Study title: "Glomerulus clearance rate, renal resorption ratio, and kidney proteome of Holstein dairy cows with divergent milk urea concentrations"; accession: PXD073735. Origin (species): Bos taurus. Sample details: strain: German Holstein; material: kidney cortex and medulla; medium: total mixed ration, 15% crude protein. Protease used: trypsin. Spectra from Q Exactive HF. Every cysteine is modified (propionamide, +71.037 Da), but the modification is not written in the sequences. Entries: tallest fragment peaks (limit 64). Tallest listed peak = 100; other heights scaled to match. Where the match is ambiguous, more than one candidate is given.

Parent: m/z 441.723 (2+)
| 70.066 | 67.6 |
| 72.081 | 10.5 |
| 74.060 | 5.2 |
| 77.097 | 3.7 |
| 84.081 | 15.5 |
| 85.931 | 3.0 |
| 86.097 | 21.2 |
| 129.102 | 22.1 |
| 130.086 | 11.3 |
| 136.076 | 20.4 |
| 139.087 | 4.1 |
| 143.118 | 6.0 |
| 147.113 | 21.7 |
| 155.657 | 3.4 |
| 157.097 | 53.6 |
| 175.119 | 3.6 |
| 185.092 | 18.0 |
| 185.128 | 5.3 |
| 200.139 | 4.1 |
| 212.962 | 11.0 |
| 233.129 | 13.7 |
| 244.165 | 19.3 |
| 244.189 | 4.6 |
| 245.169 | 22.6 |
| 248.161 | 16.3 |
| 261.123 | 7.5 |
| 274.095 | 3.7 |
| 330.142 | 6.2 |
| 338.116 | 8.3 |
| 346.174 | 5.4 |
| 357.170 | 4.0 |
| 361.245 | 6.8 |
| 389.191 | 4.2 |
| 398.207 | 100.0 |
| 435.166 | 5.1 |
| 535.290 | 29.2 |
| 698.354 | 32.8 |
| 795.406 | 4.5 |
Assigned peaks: 398.207 = y6++ | 70.066 = immonium P | 157.097 = a2+ | 698.354 = y5+ | 535.290 = y4+ | 129.102 = y1-H2O+ | 147.113 = y1+ | 86.097 = immonium L/I | 136.076 = immonium Y | 185.092 = b2+ | 248.161 = y2+ | 84.081 = immonium K-NH3 | 233.129 = internal PY-CO | 130.086 = y1-NH3+ | 338.116 = internal YC | 261.123 = internal PY | 361.245 = y3+ | 330.142 = b3-H2O+ | 74.060 = immonium T | 435.166 = internal PYC | 795.406 = y6+
Candidate: SPYCITK (0.99)
Explained intensity: 80% | Backbone bonds with an ion: 6 of 6 | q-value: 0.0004 | Source protein: D-beta-hydroxybutyrate dehydrogenase, mitochondrial (BDH1, Q02337) | Protein positions: 206-212 | Organism: Bos taurus | Precursor neutral mass: 881.431 Da | Residues the ladder does not order: none